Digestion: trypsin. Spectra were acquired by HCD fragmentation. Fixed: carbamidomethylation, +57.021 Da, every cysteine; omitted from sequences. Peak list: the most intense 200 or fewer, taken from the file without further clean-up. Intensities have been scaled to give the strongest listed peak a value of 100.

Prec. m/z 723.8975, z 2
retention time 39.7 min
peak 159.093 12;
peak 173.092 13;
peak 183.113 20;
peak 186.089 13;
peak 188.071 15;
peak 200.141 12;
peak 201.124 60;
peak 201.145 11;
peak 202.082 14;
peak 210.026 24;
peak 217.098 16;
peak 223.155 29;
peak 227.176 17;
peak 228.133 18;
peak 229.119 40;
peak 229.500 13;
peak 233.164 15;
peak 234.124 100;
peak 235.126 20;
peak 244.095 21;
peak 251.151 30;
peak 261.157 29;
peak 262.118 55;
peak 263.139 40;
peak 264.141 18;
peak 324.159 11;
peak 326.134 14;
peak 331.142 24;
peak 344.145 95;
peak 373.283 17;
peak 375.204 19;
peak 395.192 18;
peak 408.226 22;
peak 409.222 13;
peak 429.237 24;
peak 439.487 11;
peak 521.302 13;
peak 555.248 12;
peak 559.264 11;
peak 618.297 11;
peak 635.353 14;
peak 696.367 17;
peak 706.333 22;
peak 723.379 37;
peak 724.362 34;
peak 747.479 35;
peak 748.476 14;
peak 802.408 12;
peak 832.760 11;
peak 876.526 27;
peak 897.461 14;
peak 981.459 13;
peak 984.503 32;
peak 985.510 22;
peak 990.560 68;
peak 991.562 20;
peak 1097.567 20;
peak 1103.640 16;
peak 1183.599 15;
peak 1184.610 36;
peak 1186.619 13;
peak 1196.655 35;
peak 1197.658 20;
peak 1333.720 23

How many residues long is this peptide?
12 residues in total.

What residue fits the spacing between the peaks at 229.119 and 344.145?
gap=115.026; residue=aspartate (D); residue mass=115.027

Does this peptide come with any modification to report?
No, nothing to report.

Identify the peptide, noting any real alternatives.
LDDINEFNLLLK
Confidence: 99%
Competing matches: none in contention

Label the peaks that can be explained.
201.124 → a2
229.119 → b2
326.134 → b3-H2O
344.145 → b3
373.283 → y3
375.204 → int FNL
747.479 → y6
748.476 → y6 iso1
876.526 → y7
990.560 → y8
991.562 → y8 iso1
1103.640 → y9
1333.720 → y11

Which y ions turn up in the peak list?
y3, y6, y7, y8, y9 and y11.

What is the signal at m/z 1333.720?
The signal at m/z 1333.720 is annotated y11: the last 11 residues (DDINEFNLLLK), charge 1+.

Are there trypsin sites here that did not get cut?
No site was missed.

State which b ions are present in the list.
b2 and b3.